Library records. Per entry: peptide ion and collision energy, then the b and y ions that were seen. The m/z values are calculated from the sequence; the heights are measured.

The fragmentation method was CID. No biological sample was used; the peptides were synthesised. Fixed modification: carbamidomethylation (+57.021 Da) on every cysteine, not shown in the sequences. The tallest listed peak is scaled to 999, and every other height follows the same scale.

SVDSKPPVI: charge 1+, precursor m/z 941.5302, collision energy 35
- 328.22 (40) y3
- 389.17 (90) b4
- 425.28 (999) y4
- 517.26 (90) b5
- 553.37 (20) y5
- 614.31 (50) b6
- 640.40 (140) y6
- 711.37 (10) b7
- 755.43 (30) y7
- 810.44 (220) b8

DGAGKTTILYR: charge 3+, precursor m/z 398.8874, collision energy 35
- 173.06 (120) b2
- 175.12 (70) y1
- 215.11 (20) b5++
- 226.14 (260) y3++
- 244.09 (90) b3
- 265.63 (10) b6++
- 282.68 (150) y4++
- 301.11 (20) b4
- 316.16 (60) b7++
- 333.20 (20) y5++
- 338.18 (440) y2
- 372.70 (250) b8++
- 383.73 (50) y6++
- 429.21 (200) b5
- 447.77 (20) y7++
- 451.27 (999) y3
- 476.28 (679) y8++
- 510.77 (20) b10++
- 511.80 (450) y9++
- 530.26 (20) b6
- 540.31 (30) y10++
- 564.35 (80) y4
- 631.30 (190) b7
- 744.39 (120) b8

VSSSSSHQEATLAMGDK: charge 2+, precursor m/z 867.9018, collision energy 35
- 319.16 (400) y3
- 361.17 (133) b4
- 450.20 (533) y4
- 468.23 (133) y9++
- 500.72 (133) b10++
- 521.24 (666) y5
- 532.26 (133) y10++
- 535.24 (133) b6
- 600.79 (133) y11++
- 607.79 (133) b12++
- 634.32 (533) y6
- 643.30 (67) b13++
- 644.30 (333) y12++
- 672.29 (466) b7
- 687.82 (333) y13++
- 731.34 (400) y14++
- 735.37 (533) y7
- 774.85 (999) y15++
- 794.85 (200) b16++
- 800.35 (466) b8
- 806.41 (466) y8
- 818.37 (400) y16++
- 929.40 (333) b9
- 935.45 (799) y9
- 1000.43 (400) b10
- 1063.51 (866) y10
- 1101.48 (266) b11
- 1200.57 (466) y11
- 1214.56 (333) b12
- 1285.60 (533) b13
- 1287.60 (466) y12
- 1374.63 (67) y13
- 1416.64 (400) b14
- 1473.66 (133) b15
- 1588.69 (266) b16

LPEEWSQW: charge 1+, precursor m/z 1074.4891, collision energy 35
- 333.16 (10) y2
- 340.19 (20) b3
- 420.19 (30) y3
- 469.23 (160) b4
- 606.27 (90) y4
- 655.31 (470) b5
- 735.31 (60) y5
- 742.34 (220) b6
- 870.40 (999) b7
- 961.41 (210) y7

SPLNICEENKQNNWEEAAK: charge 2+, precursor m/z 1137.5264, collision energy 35
- 412.22 (130) b4
- 418.23 (160) y4
- 525.30 (180) b5
- 547.27 (210) y5
- 593.28 (10) b10++
- 609.30 (20) y10++
- 657.31 (20) b11++
- 666.32 (30) y11++
- 685.33 (70) b6
- 714.33 (10) b12++
- 733.35 (250) y6
- 771.35 (40) b13++
- 795.36 (20) y13++
- 814.38 (100) b7
- 847.39 (280) y7
- 864.39 (40) b14++
- 875.38 (190) y14++
- 928.92 (70) b15++
- 931.92 (210) y15++
- 943.42 (250) b8
- 961.44 (529) y8
- 988.94 (999) y16++
- 993.44 (70) b16++
- 1028.96 (100) b17++
- 1045.48 (500) y17++
- 1057.46 (140) b9
- 1064.47 (100) b18++
- 1089.50 (529) y9
- 1094.01 (180) y18++
- 1185.56 (250) b10
- 1217.59 (350) y10
- 1313.62 (250) b11
- 1331.63 (549) y11
- 1427.66 (210) b12
- 1460.68 (360) y12
- 1541.70 (210) b13
- 1589.72 (280) y13
- 1727.78 (170) b14
- 1749.75 (500) y14
- 1856.82 (190) b15
- 1862.83 (90) y15
- 1976.88 (80) y16
- 1985.87 (150) b16

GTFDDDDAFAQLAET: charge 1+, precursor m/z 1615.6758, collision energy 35
- 561.29 (10) y5
- 632.33 (52) y6
- 651.23 (21) b6
- 766.25 (21) b7
- 779.39 (62) y7
- 837.29 (73) b8
- 850.43 (62) y8
- 965.46 (31) y9
- 984.36 (208) b9
- 1055.40 (208) b10
- 1080.48 (21) y10
- 1183.45 (375) b11
- 1195.51 (31) y11
- 1296.54 (759) b12
- 1310.54 (42) y12
- 1367.57 (697) b13
- 1457.61 (42) y13
- 1496.62 (999) b14

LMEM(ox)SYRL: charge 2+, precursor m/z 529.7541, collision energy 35
- 245.13 (202) b2
- 269.65 (24) y4++
- 288.20 (190) y2
- 343.17 (24) y5++
- 374.17 (83) b3
- 407.69 (274) y6++
- 451.27 (143) y3
- 464.21 (785) b7++
- 473.21 (392) y7++
- 521.21 (999) b4
- 538.30 (190) y4
- 608.24 (36) b5
- 685.33 (202) y5
- 771.31 (36) b6
- 814.38 (797) y6
- 927.41 (83) b7
- 945.42 (83) y7

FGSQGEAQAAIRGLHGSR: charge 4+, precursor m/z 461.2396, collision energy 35
- 205.10 (152) b2
- 228.62 (38) y4++
- 292.13 (76) b3
- 319.17 (63) y3
- 322.86 (25) y9+++
- 346.54 (114) y10+++
- 389.22 (126) y11+++
- 391.72 (63) y7++
- 412.90 (367) y12+++
- 420.19 (152) b4
- 448.26 (329) y8++
- 456.23 (38) y4
- 474.92 (986) y14+++
- 477.21 (13) b5
- 483.78 (341) y9++
- 508.60 (76) b15+++
- 517.61 (265) y15+++
- 519.30 (923) y10++
- 527.60 (38) b16+++
- 546.62 (999) y16+++
- 556.61 (51) b17+++
- 565.63 (885) y17+++
- 569.32 (25) y5
- 583.33 (278) y11++
- 606.25 (89) b6
- 618.85 (291) y12++
- 626.34 (25) y6
- 637.32 (25) b13++
- 677.29 (76) b7
- 683.37 (51) y13++
- 693.86 (13) b14++
- 711.88 (480) y14++
- 775.91 (13) y15++
- 805.35 (25) b8